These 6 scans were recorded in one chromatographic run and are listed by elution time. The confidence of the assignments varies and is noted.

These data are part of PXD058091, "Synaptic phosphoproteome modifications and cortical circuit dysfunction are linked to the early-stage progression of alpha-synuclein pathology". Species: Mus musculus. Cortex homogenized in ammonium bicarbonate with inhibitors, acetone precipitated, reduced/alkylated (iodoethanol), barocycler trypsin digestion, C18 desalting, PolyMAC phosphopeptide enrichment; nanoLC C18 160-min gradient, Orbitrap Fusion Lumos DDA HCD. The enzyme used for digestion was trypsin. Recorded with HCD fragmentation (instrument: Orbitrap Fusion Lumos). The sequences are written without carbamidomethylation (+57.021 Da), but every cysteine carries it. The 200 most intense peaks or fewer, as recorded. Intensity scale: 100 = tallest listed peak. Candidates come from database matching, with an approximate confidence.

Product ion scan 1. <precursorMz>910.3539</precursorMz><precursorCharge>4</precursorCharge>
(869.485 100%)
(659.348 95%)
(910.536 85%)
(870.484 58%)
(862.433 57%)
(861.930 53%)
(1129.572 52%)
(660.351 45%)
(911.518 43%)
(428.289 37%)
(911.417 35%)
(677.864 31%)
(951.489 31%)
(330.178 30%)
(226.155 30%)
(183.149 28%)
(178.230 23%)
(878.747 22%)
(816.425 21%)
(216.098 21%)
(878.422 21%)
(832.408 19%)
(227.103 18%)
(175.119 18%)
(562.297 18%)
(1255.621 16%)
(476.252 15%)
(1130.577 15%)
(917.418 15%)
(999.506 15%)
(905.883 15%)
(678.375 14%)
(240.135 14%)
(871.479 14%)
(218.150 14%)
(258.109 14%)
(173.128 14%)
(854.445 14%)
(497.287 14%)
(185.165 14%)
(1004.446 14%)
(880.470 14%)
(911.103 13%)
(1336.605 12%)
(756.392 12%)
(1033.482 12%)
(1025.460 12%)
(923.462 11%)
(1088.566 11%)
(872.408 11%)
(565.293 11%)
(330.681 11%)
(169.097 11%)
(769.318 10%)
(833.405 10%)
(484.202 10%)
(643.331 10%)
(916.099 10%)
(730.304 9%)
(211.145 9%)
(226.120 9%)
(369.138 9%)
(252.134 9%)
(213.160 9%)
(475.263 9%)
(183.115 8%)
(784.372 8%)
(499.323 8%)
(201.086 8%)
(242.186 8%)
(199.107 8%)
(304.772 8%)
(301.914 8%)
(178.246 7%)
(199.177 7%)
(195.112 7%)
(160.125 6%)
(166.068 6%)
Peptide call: SQS(ph)ELDDQHDYDS(ph)VASDEDTDQEPLPSAGATR
Confidence: speculative
Not ruled out: SQS(ph)ELDDQHDYDSVAS(ph)DEDTDQEPLPSAGATR, speculative; SQS(ph)ELDDQHDY(ph)DSVASDEDTDQEPLPSAGATR, speculative; SQS(ph)ELDDQHDYDSVASDEDT(ph)DQEPLPSAGATR, speculative
Marked peaks for the first candidate: [(175.119, "y1"), (216.098, "b2"), (330.178, "y7++"), (330.681, "y7++ isotope"), (475.263, "y5"), (562.297, "y6"), (659.348, "y7"), (660.351, "y7 isotope"), (869.485, "y9"), (870.484, "y9 isotope")]

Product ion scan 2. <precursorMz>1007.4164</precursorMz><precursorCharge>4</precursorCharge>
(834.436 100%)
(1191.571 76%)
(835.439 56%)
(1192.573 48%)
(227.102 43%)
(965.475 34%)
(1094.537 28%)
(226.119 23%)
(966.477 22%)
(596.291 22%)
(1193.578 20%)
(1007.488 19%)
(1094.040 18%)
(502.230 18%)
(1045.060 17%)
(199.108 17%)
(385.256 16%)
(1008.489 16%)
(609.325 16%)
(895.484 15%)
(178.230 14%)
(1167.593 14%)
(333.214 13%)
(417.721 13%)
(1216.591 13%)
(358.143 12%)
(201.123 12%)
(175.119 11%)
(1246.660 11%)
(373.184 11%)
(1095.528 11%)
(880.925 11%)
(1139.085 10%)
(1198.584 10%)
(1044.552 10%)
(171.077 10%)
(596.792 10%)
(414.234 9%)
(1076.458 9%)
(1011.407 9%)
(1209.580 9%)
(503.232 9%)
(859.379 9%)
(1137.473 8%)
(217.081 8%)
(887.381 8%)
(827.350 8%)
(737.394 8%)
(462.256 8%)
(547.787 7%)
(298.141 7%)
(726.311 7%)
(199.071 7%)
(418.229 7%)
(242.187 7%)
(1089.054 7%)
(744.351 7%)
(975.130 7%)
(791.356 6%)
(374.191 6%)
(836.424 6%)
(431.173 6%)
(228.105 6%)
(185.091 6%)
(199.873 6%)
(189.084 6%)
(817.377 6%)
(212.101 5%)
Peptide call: DLKGPS(ph)SQEDESGGLEDS(ph)PDRGACSTPEMPQFESVK
Confidence: speculative
Not ruled out: DLKGPSS(ph)QEDESGGLEDS(ph)PDRGACSTPEMPQFESVK, speculative; DLKGPSSQEDES(ph)GGLEDS(ph)PDRGACSTPEMPQFESVK, speculative; DLKGPSSQEDESGGLEDS(ph)PDRGACST(ph)PEMPQFESVK, speculative
Marked peaks for the first candidate: [(199.071, "int. ES-H2O"), (199.108, "b4-NH3++"), (201.123, "a2"), (217.081, "int. ES"), (226.119, "int. PQ"), (227.102, "int. PE"), (228.105, "int. PE isotope"), (242.187, "int. LK"), (333.214, "y3"), (358.143, "int. PEM"), (373.184, "int. PQF"), (374.191, "int. PQF isotope"), (414.234, "b4"), (417.721, "y7++"), (462.256, "y4"), (502.230, "int. PQFE"), (503.232, "int. PQFE isotope"), (596.291, "y10++"), (596.792, "y10++ isotope"), (609.325, "y5"), (834.436, "y7"), (835.439, "y7 isotope"), (965.475, "y8"), (966.477, "y8 isotope"), (1191.571, "y10"), (1192.573, "y10 isotope"), (1193.578, "y10 2nd isotope")]

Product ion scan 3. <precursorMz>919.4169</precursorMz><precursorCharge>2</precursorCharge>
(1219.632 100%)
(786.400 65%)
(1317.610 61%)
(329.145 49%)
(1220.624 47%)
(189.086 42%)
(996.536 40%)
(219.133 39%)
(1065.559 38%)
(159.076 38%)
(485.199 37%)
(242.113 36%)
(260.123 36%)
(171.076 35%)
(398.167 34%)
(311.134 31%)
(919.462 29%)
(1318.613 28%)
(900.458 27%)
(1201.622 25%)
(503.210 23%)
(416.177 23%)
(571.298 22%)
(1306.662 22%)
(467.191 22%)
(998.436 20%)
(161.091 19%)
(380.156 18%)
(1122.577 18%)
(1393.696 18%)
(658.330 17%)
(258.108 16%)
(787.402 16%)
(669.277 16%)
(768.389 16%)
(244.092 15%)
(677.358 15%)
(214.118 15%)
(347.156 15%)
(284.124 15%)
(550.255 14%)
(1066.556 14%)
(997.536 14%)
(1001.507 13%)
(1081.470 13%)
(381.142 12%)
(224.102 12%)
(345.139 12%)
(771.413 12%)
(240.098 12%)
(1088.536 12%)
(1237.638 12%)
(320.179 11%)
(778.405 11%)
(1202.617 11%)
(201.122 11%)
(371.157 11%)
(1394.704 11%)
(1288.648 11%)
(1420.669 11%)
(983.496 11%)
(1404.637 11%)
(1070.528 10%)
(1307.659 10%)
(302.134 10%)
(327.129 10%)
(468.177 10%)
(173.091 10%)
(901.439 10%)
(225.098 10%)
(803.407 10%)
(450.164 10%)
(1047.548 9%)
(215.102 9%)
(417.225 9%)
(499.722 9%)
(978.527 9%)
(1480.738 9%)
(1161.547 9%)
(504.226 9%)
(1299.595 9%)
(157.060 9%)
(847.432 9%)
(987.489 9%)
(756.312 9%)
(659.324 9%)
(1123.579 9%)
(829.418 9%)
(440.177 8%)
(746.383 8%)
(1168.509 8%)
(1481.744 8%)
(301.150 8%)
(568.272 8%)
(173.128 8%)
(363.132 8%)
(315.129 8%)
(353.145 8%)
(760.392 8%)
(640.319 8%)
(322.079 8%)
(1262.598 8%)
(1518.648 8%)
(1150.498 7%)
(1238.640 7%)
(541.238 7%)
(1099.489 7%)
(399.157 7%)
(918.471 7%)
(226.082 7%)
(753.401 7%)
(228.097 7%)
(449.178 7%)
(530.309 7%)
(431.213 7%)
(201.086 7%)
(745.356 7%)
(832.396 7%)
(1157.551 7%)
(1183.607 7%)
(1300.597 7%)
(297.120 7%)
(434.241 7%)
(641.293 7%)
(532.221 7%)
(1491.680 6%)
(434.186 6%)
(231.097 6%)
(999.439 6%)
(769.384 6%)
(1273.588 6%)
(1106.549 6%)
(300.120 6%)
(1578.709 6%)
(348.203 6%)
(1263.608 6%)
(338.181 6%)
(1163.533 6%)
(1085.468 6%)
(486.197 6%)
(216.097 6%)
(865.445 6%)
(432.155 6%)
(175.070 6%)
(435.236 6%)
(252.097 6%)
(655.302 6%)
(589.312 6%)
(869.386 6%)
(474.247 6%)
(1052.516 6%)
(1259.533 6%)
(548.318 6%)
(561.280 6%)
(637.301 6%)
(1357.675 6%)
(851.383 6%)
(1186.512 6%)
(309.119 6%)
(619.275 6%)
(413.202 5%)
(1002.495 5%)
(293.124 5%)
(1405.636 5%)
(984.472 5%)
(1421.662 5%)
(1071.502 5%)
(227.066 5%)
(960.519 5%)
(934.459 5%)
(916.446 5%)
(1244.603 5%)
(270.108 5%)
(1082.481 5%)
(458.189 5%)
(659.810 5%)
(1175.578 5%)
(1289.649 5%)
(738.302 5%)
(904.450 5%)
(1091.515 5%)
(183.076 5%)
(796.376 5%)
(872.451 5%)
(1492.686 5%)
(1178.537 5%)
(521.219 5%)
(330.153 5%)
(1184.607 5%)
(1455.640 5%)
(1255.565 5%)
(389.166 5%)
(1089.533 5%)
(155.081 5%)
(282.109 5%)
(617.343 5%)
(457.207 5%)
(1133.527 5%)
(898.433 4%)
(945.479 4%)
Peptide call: SATSSSPGS(ph)PIHSLETSL
Confidence: tentative
Not ruled out: SATSSSPGS(ph)PLHSLETSL, tentative
Marked peaks for the first candidate: [(155.081, "int. PG"), (157.060, "int. SS-H2O"), (159.076, "b2"), (161.091, "int. TS-CO"), (171.076, "int. TS-H2O"), (173.091, "int. AT"), (175.070, "int. SS"), (189.086, "int. TS"), (201.122, "y2-H2O"), (219.133, "y2"), (225.098, "int. HS"), (231.097, "int. ET"), (242.113, "b3-H2O"), (260.123, "b3"), (320.179, "y3"), (322.079, "int. PGS(ph)"), (329.145, "b4-H2O"), (338.181, "int. IHS"), (347.156, "b4"), (348.203, "int. PIH"), (416.177, "b5-H2O"), (431.213, "y4-H2O"), (434.186, "b5"), (435.236, "int. PIHS"), (503.210, "b6-H2O"), (521.219, "b6"), (548.318, "int. PIHSL"), (669.277, "int. PGS(ph)PIH"), (677.358, "int. PIHSLE"), (768.389, "y7-H2O"), (786.400, "y7"), (787.402, "y7 isotope"), (978.527, "y9-H2O"), (996.536, "y9"), (997.536, "y9 isotope"), (1065.559, "y10-H3PO4"), (1066.556, "y10-H3PO4 isotope"), (1091.515, "b12-H3PO4"), (1122.577, "y11-H3PO4"), (1123.579, "y11-H3PO4 isotope"), (1163.533, "y10"), (1178.537, "b13-H3PO4"), (1219.632, "y12-H3PO4"), (1299.595, "y12-H2O"), (1300.597, "y12-H2O isotope"), (1306.662, "y13-H3PO4"), (1307.659, "y13-H3PO4 isotope"), (1317.610, "y12"), (1318.613, "y12 isotope"), (1393.696, "y14-H3PO4"), (1394.704, "y14-H3PO4 isotope"), (1404.637, "y13"), (1405.636, "y13 isotope"), (1420.669, "b15-H3PO4"), (1421.662, "b15-H3PO4 isotope"), (1480.738, "y15-H3PO4"), (1481.744, "y15-H3PO4 isotope"), (1491.680, "y14"), (1492.686, "y14 isotope"), (1518.648, "b15"), (1578.709, "y15")]

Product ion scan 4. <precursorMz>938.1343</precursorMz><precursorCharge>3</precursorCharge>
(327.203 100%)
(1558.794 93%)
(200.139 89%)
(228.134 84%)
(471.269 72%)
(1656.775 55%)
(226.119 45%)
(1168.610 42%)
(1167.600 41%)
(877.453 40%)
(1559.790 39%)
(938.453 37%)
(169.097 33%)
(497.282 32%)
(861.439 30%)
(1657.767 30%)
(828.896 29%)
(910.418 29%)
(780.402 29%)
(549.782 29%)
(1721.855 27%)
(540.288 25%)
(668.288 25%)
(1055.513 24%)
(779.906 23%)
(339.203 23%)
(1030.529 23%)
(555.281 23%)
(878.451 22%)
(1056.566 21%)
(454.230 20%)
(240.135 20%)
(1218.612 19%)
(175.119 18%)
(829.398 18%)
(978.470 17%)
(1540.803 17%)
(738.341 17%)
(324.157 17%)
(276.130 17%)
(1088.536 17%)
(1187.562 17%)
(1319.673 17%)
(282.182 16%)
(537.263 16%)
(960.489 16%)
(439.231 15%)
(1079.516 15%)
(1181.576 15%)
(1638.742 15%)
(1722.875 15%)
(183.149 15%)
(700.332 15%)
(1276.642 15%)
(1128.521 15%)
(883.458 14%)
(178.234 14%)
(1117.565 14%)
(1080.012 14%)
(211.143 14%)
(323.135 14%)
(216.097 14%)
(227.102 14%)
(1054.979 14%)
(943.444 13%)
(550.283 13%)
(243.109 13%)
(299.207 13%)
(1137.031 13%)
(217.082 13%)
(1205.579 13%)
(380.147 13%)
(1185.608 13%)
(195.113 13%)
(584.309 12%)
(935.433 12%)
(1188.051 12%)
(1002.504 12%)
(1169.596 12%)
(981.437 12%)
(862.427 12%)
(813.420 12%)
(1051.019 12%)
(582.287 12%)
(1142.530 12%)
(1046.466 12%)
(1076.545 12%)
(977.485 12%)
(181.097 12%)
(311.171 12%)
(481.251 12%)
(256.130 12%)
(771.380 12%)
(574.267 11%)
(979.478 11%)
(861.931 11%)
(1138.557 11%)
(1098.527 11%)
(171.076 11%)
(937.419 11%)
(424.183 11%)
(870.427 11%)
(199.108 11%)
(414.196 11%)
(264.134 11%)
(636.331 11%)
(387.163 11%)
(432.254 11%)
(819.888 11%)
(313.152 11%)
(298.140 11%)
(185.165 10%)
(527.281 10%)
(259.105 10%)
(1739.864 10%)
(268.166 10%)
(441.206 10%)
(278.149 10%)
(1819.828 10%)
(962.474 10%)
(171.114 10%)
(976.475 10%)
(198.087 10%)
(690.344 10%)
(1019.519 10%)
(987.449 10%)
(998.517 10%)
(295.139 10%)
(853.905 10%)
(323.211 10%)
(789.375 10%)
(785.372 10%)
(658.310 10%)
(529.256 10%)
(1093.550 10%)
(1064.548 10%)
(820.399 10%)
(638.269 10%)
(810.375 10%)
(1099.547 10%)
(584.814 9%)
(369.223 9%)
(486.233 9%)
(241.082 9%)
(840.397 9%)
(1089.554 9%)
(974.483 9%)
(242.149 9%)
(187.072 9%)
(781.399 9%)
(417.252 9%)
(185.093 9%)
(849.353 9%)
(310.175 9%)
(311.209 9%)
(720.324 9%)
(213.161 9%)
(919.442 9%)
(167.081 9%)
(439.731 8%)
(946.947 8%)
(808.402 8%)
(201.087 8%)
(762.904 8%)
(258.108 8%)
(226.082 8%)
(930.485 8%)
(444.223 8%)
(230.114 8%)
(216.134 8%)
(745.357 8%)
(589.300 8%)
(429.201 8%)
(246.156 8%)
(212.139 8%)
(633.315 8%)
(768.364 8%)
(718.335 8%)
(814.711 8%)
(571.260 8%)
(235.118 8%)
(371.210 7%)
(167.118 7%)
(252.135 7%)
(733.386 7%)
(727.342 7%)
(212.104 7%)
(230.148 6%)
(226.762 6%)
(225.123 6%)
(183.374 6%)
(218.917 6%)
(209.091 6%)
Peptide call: NLVLTNGPALYPAATTSFSQKS(ph)PQAR
Confidence: good
Marked peaks: [(169.097, "int. PA"), (175.119, "y1"), (185.165, "int. LV-CO"), (198.087, "int. TN-H2O"), (200.139, "a2"), (213.161, "int. LV"), (216.097, "int. TN"), (226.119, "int. PQ"), (228.134, "b2"), (240.135, "int. PAA"), (246.156, "y2"), (282.182, "int. PAL"), (299.207, "a3"), (310.175, "b3-NH3"), (327.203, "b3"), (339.203, "int. GPAL"), (471.269, "y4"), (540.288, "y5-H3PO4"), (638.269, "y5"), (700.332, "y12-H2O++"), (779.906, "y15-H3PO4++"), (780.402, "y15-H3PO4++ isotope"), (819.888, "y15-H2O++"), (828.896, "y15++"), (829.398, "y15++ isotope"), (861.439, "y16-H3PO4++"), (862.427, "y24+++"), (883.458, "y8-H3PO4"), (910.418, "y16++"), (981.437, "y8"), (1002.504, "y18++"), (1030.529, "y9-H3PO4"), (1051.019, "y19++"), (1079.516, "y20++"), (1080.012, "y20++ isotope"), (1117.565, "y10-H3PO4"), (1128.521, "y9"), (1218.612, "y11-H3PO4"), (1319.673, "b25++"), (1558.794, "y15-H3PO4"), (1559.790, "y15-H3PO4 isotope"), (1638.742, "y15-H2O"), (1656.775, "y15"), (1657.767, "y15 isotope"), (1721.855, "y16-H3PO4"), (1819.828, "y16")]

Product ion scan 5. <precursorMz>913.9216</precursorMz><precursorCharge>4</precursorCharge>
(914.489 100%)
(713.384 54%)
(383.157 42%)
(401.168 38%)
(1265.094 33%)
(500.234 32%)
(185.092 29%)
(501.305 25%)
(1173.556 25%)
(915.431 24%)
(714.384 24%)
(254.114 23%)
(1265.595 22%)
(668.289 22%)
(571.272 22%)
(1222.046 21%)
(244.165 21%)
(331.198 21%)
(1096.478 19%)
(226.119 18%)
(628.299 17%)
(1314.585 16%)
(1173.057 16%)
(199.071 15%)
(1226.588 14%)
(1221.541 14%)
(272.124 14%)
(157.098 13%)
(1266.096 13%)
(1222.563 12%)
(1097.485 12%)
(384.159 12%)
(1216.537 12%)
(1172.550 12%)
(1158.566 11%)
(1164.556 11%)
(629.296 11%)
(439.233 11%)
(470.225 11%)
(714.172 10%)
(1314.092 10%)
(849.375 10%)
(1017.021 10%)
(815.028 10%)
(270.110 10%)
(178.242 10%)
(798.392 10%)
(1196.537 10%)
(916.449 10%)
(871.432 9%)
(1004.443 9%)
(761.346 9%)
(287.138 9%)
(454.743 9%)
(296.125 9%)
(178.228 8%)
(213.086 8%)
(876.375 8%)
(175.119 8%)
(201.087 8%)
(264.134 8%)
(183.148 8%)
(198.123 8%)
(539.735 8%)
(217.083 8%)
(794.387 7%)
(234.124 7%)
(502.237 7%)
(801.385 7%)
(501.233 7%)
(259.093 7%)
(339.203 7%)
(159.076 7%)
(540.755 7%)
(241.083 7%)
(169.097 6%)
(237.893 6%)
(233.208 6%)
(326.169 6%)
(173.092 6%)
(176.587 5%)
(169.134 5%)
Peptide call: (ac)-AASEVAGLGAGTPSPSESSALCASKSDES(ph)LPDGLSPK
Confidence: tentative
Not ruled out: (ac)-AASEVAGLGAGTPSPSESSALCASKS(ph)DESLPDGLSPK, speculative; (ac)-AASEVAGLGAGTPSPSES(ph)SALCASKSDESLPDGLSPK, speculative; (ac)-AASEVAGLGAGTPSPSESS(ph)ALCASKSDESLPDGLSPK, speculative
Marked peaks for the first candidate: [(157.098, "a2"), (159.076, "int. AS"), (185.092, "b2"), (199.071, "int. SE-H2O"), (213.086, "int. PD"), (217.083, "int. SE"), (244.165, "y2"), (254.114, "b3-H2O"), (270.110, "int. PDG"), (272.124, "b3"), (326.169, "int. LPD"), (331.198, "y3"), (383.157, "b4-H2O"), (384.159, "b4-H2O isotope"), (401.168, "b4"), (470.225, "int. PDGLS"), (500.234, "b5"), (501.233, "b5 isotope"), (501.305, "y5"), (571.272, "b6"), (628.299, "b7"), (713.384, "y7"), (714.384, "y7 isotope"), (761.346, "y14-H2O++"), (798.392, "b9"), (1172.550, "y23-H3PO4++"), (1173.057, "y23-H3PO4++ isotope"), (1173.556, "y23-H3PO4++ 2nd isotope"), (1221.541, "y23++"), (1222.046, "y23++ isotope"), (1226.588, "y12-H3PO4")]

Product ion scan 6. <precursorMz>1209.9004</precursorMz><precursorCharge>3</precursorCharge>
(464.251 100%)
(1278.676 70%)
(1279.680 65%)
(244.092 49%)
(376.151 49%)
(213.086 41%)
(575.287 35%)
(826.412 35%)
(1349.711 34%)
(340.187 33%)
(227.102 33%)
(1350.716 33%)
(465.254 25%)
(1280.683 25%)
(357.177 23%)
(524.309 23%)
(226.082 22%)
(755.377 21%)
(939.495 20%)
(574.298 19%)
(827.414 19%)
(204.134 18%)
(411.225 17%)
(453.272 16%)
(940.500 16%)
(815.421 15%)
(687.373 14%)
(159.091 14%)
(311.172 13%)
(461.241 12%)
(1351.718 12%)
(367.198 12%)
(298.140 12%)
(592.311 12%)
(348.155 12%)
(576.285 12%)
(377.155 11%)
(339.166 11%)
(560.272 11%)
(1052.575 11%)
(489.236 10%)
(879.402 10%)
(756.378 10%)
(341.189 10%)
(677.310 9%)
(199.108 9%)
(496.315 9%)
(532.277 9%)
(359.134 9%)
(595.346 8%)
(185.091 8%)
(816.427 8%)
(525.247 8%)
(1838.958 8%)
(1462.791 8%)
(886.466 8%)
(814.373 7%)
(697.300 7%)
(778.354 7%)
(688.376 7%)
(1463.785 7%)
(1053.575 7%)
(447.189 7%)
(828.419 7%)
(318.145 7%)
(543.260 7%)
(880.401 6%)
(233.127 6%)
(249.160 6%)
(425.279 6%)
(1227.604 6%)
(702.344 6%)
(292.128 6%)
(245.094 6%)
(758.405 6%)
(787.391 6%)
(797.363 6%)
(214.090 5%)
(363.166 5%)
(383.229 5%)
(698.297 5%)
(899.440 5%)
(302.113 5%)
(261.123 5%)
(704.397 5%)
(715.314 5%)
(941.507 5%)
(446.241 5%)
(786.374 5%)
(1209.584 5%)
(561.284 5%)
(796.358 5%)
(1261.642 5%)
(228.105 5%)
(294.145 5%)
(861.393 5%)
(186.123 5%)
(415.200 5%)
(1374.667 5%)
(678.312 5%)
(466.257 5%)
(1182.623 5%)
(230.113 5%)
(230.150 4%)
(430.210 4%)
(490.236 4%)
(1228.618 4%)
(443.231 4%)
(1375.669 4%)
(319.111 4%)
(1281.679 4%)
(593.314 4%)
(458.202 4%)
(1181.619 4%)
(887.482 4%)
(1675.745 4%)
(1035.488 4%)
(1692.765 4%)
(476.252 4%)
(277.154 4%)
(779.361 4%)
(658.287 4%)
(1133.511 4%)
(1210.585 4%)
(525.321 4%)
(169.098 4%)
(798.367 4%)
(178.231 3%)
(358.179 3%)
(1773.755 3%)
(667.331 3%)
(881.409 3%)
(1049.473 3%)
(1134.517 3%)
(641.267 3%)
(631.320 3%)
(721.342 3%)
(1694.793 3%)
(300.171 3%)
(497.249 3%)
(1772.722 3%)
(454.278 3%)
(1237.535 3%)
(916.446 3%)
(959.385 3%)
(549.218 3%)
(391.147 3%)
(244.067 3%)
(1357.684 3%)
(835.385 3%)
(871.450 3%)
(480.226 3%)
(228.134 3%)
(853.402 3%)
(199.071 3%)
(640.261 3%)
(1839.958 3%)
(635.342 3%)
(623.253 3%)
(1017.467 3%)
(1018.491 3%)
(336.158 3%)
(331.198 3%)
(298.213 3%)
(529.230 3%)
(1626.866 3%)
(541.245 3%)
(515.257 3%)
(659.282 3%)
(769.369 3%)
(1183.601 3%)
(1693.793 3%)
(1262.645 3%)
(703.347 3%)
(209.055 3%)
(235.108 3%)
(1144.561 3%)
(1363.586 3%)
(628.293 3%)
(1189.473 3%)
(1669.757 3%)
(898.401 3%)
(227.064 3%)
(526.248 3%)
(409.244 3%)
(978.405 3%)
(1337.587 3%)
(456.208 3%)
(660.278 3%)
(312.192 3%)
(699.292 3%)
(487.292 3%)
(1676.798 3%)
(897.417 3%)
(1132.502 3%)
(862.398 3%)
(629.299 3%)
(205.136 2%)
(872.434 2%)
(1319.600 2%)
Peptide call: ENIWDGVTTKTFCGT(ph)PDYIAPEIIAYQPYGK
Confidence: fair
Not ruled out: ENIWDGVTTKTFCGTPDY(ph)IAPEIIAYQPYGK, speculative
Marked peaks for the first candidate: [(159.091, "immonium W"), (169.098, "int. AP"), (185.091, "int. PD-CO"), (186.123, "y2-H2O"), (199.108, "int. PE-CO"), (204.134, "y2"), (205.136, "y2 isotope"), (213.086, "int. PD"), (214.090, "int. PD isotope"), (226.082, "b2-H2O"), (227.064, "b2-NH3"), (227.102, "int. PE"), (228.105, "int. PE isotope"), (228.134, "int. NI"), (230.150, "int. TK"), (233.127, "int. PY-CO"), (235.108, "int. AY"), (244.092, "b2"), (245.094, "b2 isotope"), (249.160, "int. YI-CO"), (261.123, "int. PY"), (277.154, "int. YI"), (292.128, "int. YQ"), (298.140, "int. APE"), (298.213, "int. IIA"), (300.171, "int. IW"), (302.113, "int. WD"), (318.145, "int. PYG"), (331.198, "int. TTK"), (339.166, "b3-H2O"), (340.187, "int. PEI"), (341.189, "int. PEI isotope"), (357.177, "b3"), (358.179, "b3 isotope"), (359.134, "int. WDG"), (363.166, "int. AYQ"), (367.198, "y3"), (376.151, "int. PDY"), (377.155, "int. PDY isotope"), (411.225, "int. IAPE"), (415.200, "int. IWD"), (446.241, "y4-H2O"), (453.272, "int. PEII"), (454.278, "int. PEII isotope"), (458.202, "int. WDGV"), (464.251, "y4"), (465.254, "y4 isotope"), (466.257, "y4 2nd isotope"), (476.252, "int. IAYQ"), (489.236, "int. PDYI"), (490.236, "int. PDYI isotope"), (524.309, "int. PEIIA"), (525.247, "b4-H2O"), (526.248, "b4-H2O isotope"), (543.260, "b4"), (560.272, "int. PDYIA"), (575.287, "y5-NH3"), (576.285, "y5-NH3 isotope"), (592.311, "y5"), (593.314, "y5 isotope"), (631.320, "y11-NH3++"), (641.267, "b5-NH3"), (658.287, "b5"), (687.373, "int. PEIIAY"), (688.376, "int. PEIIAY isotope"), (697.300, "b6-H2O"), (698.297, "b6-H2O isotope"), (715.314, "b6"), (755.377, "y6"), (756.378, "y6 isotope"), (786.374, "a7"), (796.358, "b7-H2O"), (814.373, "b7"), (826.412, "y7"), (827.414, "y7 isotope"), (828.419, "y7 2nd isotope"), (897.417, "b8-H2O"), (898.401, "b8-NH3"), (939.495, "y8"), (940.500, "y8 isotope"), (941.507, "y8 2nd isotope"), (1052.575, "y9"), (1053.575, "y9 isotope"), (1144.561, "b10"), (1181.619, "y10"), (1182.623, "y10 isotope"), (1227.604, "b11-H2O"), (1261.642, "y11-NH3"), (1262.645, "y11-NH3 isotope"), (1278.676, "y11"), (1279.680, "y11 isotope"), (1280.683, "y11 2nd isotope"), (1281.679, "y11 3rd isotope"), (1349.711, "y12"), (1350.716, "y12 isotope"), (1351.718, "y12 2nd isotope"), (1374.667, "b12-H2O"), (1375.669, "b12-H2O isotope"), (1462.791, "y13"), (1463.785, "y13 isotope"), (1692.765, "b15-H3PO4"), (1772.722, "b15-H2O")]